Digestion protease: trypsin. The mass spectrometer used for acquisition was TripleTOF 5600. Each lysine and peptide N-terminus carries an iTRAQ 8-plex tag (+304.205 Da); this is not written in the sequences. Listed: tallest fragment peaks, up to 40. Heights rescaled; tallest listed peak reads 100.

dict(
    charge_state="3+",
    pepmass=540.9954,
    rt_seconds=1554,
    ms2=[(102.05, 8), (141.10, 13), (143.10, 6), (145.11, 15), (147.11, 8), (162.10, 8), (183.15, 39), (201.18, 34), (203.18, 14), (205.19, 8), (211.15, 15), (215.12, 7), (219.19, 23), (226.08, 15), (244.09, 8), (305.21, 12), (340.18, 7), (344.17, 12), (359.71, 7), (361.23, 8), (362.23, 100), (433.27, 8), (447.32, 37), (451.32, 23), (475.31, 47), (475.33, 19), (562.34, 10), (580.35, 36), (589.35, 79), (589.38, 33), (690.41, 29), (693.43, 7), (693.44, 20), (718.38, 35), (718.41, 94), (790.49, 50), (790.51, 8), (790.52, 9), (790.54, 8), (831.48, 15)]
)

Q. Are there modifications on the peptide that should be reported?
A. No, there is none to report.

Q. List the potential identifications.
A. GINELPLEK, very strong

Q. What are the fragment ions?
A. 102.05 Imm-E; 183.15 int(LP-CO); 211.15 int(LP); 226.08 int(NE-H2O); 244.09 int(NE); 305.21 intact tag; 340.18 int(ELP); 362.23 b1; 447.32 a2; 451.32 y1; 475.31 b2; 562.34 y2-H2O; 580.35 y2; 589.35 b3; 690.41 a4; 693.44 y3; 718.41 b4; 790.49 y4; 831.48 b5

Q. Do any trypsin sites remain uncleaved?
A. Missed sites: 0.

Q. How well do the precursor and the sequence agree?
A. Error in ppm: -3.9 (calculated m/z 540.9975).